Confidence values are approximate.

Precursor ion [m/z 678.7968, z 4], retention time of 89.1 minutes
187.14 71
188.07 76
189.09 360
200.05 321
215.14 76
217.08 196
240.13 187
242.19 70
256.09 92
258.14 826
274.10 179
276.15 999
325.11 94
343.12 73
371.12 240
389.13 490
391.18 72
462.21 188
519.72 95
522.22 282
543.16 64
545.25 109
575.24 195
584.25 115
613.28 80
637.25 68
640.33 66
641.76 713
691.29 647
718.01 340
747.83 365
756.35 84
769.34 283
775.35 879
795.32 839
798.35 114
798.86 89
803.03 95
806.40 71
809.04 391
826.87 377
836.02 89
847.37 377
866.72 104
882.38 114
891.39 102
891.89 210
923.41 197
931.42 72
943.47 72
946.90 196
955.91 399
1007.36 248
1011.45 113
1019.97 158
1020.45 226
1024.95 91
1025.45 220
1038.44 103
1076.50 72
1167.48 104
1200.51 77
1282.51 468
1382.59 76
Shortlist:
  DGN[+0.9840]TGDIKEEGTLVDEDKGTDMDEK (probable, 90%)
Elemental formula: C108H174N28O51S
Monoisotopic mass: 2711.1603 Da
Error: -0.8 ppm
Backbone bonds with an ion: 21 of 24
Observed mass: 2711.158 Da
Order taken from the database: D1-G2, G19-T20, E24-K25
Peak labels:
187.14 → int TL-CO
189.09 → int N[+0.9840]T-CO
215.14 → int TL
217.08 → int N[+0.9840]T
242.19 → int IK
256.09 → int GN[+0.9840]T-H2O
258.14 → y2-H2O+
274.10 → int GN[+0.9840]T
276.15 → y2+
371.12 → b4-H2O+
389.13 → b4+
391.18 → y3+
462.21 → y8++
519.72 → y9++
522.22 → y4+
543.16 → b6-H2O+
575.24 → y10-H2O++
584.25 → y10++
637.25 → y5+
641.76 → y11++
691.29 → y12++
718.01 → y19+++
747.83 → y13++
756.35 → y20+++
775.35 → y21+++
795.32 → y7+
798.35 → y14++
809.04 → y22+++
826.87 → y15++
847.37 → y23+++
882.38 → y16-H2O++
891.39 → y16++
923.41 → y8+
946.90 → y17-H2O++
955.91 → y17++
1011.45 → y18-NH3++
1019.97 → y18++
1038.44 → y9+
1076.50 → y19++
1167.48 → y10+
1200.51 → b12-H2O+
1282.51 → y11+

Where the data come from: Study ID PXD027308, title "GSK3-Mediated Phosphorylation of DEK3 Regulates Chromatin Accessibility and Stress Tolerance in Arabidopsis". Taxon: Arabidopsis thaliana. Conditions of this sample: material: seedling nuclei; time: 10 days old; genotype: DEK3 T313A-GFP (phospho-null); treatment: GFP immunoprecipitation; extract: anti-GFP pull-down of cross-linked nuclear extract. Enzymatic digestion was performed using trypsin. Spectra were recorded on Q Exactive using HCD fragmentation.